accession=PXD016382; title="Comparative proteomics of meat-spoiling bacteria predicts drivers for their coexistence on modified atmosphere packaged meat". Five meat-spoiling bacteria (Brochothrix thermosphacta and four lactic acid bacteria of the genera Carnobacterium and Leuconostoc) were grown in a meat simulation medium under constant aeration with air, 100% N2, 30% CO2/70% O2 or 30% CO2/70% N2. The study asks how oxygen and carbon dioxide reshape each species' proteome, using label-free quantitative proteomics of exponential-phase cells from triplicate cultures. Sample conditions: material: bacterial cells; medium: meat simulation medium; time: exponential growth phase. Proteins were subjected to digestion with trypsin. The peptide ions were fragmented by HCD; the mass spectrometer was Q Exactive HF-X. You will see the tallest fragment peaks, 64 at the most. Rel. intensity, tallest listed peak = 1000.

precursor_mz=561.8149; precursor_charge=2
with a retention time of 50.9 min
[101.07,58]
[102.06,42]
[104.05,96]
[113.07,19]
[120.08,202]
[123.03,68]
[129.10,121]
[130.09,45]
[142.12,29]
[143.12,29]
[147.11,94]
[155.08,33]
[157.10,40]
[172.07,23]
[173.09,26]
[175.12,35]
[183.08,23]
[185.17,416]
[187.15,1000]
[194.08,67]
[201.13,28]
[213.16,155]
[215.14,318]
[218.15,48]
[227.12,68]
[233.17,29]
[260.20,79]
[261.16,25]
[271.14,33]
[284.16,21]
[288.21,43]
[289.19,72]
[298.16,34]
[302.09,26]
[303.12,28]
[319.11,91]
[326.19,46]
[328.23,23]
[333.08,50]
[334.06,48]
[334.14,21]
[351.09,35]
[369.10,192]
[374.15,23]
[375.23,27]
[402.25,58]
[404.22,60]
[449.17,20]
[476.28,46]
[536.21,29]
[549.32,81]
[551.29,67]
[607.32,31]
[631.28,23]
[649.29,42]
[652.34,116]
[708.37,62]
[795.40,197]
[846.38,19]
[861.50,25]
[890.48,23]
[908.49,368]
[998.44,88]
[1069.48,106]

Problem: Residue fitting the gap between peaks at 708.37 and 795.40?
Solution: The spacing of 87.03 matches serine (S), whose residue mass is 87.03.

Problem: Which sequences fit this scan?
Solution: TILSTMTDIK
Confidence: 99%
Other contenders: none in contention

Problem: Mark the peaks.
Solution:
m/z 104.05: imm. M
m/z 129.10: y1-H2O
m/z 130.09: y1-NH3
m/z 147.11: y1
m/z 187.15: a2
m/z 201.13: internal-LS
m/z 215.14: b2
m/z 260.20: y2
m/z 328.23: b3
m/z 375.23: y3
m/z 449.17: internal-TMTD
m/z 476.28: y4
m/z 607.32: y5
m/z 708.37: y6
m/z 795.40: y7
m/z 890.48: y8-H2O
m/z 908.49: y8

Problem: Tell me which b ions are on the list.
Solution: b2 and b3.

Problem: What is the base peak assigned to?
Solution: m/z 187.15 represents a2, namely the first 2 residues (TI), charge 1+, minus CO.

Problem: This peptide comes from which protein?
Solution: Glutamate--tRNA ligase (gltX, A0AB35G0R2, Leuconostoc gelidum), residues 484 to 493.